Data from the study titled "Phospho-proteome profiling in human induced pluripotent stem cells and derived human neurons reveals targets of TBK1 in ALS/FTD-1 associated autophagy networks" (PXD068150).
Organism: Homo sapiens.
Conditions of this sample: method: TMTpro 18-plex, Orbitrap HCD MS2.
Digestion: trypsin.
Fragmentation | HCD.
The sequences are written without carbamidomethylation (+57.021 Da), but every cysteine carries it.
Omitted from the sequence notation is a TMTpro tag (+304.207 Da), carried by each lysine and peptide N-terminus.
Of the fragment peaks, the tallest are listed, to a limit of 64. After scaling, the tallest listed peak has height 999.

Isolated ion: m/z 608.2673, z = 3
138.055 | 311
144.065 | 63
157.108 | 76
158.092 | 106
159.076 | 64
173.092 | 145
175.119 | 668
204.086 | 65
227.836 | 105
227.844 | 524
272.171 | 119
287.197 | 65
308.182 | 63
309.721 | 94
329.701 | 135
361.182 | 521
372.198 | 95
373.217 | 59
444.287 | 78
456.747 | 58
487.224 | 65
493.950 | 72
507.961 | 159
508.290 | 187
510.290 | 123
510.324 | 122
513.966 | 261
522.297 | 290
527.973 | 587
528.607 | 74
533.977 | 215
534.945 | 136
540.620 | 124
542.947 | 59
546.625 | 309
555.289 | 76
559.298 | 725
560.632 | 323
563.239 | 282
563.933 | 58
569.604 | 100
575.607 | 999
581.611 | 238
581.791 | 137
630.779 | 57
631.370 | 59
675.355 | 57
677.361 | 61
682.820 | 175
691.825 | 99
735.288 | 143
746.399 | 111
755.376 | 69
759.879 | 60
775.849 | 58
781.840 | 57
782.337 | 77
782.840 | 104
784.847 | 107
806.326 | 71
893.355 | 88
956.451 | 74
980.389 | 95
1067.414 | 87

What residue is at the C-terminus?
R, arginine.

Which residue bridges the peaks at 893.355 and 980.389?
The spacing of 87.034 matches serine (S), whose residue mass is 87.032.

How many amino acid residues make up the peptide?
Residues: 14.

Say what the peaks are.
575.61  precursor-H3PO4^3+
175.12  y1
361.18  y3
563.24  y5
682.82  b11-H3PO4^2+
735.29  y7
581.79  b9-H3PO4^2+
329.70  b3-H3PO4^2+
158.09  y1-NH3
980.39  y10
893.36  y9
1067.41  y11
157.11  y1-H2O
806.33  y8
373.22  b4-H3PO4^2+
775.85  b13-H3PO4^2+
630.78  b9^2+

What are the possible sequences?
* RQS[Phospho]SSSAGDSDGER (confident, 98%)

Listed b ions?
b9.

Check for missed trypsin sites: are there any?
Yes, 1; the enzyme did not cut after R1.

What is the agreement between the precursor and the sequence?
The theoretical value, m/z 608.2678, yields a relative error of -0.8 ppm.